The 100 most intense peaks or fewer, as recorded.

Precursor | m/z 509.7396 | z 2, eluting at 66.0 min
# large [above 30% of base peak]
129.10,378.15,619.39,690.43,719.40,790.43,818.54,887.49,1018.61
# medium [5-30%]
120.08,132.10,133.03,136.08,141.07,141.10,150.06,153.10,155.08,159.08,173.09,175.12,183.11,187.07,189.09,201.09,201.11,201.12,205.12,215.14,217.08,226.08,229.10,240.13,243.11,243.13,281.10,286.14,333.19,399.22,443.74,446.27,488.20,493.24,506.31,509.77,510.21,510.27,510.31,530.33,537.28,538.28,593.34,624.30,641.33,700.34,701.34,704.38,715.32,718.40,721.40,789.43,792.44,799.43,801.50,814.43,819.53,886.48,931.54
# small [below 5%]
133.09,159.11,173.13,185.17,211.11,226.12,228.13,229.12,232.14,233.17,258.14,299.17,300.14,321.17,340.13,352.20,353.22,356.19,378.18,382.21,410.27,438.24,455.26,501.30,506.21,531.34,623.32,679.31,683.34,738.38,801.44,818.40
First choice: GEVINQPMM
ID confidence: 0.99
Runners-up: none
Elemental formula: C42H71N11O14S2
Mass error: +2.3 ppm
Explained intensity: 18%
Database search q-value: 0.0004
Taxon: Homo sapiens
Precursor neutral mass: 1017.465 Da
Order not shown by the fragments: G1-E2
Assigned peaks:
378.15 → y3
286.14 → b3
159.08 → a2
187.07 → b2
641.33 → b6
150.06 → y1
281.10 → y2
488.20 → y4-18
624.30 → b6-17
399.22 → b4
738.38 → b7
258.14 → a3
623.32 → b6-18
506.21 → y4

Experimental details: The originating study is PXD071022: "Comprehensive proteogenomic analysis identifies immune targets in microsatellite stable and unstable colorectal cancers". The biological source of the sample is Homo sapiens. The sample: material: primary tumor tissue (colon); clinical group: colorectal adenocarcinoma; extract: HLA class I peptides (W6/32 immunoprecipitation). No protease was added before measurement. Tandem mass spectra were obtained on Orbitrap Ascend.